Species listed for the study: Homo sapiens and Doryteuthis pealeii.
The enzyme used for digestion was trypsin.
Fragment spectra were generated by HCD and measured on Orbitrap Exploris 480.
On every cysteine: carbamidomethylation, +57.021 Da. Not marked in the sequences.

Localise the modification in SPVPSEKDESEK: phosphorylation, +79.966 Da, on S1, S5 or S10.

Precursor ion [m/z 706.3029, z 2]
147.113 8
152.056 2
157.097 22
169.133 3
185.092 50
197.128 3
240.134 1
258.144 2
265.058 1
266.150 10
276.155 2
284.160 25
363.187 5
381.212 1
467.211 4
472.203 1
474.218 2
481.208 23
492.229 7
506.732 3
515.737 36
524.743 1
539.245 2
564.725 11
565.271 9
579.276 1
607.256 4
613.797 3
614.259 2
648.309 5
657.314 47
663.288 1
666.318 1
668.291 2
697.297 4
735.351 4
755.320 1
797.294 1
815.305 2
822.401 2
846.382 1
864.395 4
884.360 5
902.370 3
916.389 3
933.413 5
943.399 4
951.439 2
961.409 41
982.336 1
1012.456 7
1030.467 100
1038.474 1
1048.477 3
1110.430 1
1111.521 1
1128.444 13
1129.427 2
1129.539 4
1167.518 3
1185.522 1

site: S5 | peptide: SPVPS(ph)EKDESEK. ion(s): b2 at 185.092, b3 at 284.160 and y9 at 1128.444 | fits: S5 | does not fit: S1. y3 at 363.187, y4 at 492.229 and y7 at 864.395 can be matched with the modification on S5, but not with it on S10.

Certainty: confident, 99%
Peak labels:
* 147.113 = y1
* 276.155 = y2
* 363.187 = y3
* 492.229 = y4
* 607.256 = y5
* 735.351 = y6
* 864.395 = y7
* 1128.444 = y9
* 564.725 = y9++
* 614.259 = y10++
* 185.092 = b2
* 284.160 = b3
* 381.212 = b4
* 258.144 = y2-H2O
* 474.218 = y4-H2O
* 846.382 = y7-H2O
* 933.413 = y8-H3PO4
* 467.211 = y8-H3PO4++
* 1030.467 = y9-H3PO4
* 1110.430 = y9-H2O
* 515.737 = y9-H3PO4++
* 1129.539 = y10-H3PO4
* 565.271 = y10-H3PO4++
* 613.797 = y11-H3PO4++
* 266.150 = b3-H2O
* 579.276 = b6-H3PO4
* 822.401 = b8-H3PO4
* 902.370 = b8-H2O
* 951.439 = b9-H3PO4
* 1038.474 = b10-H3PO4
* 1167.518 = b11-H3PO4
* 157.097 = a2
* 657.314 = prec-H3PO4++
* 697.297 = prec-H2O++
* 169.133 = int. PV-CO
* 197.128 = int. PV
* 265.058 = int. PS(ph)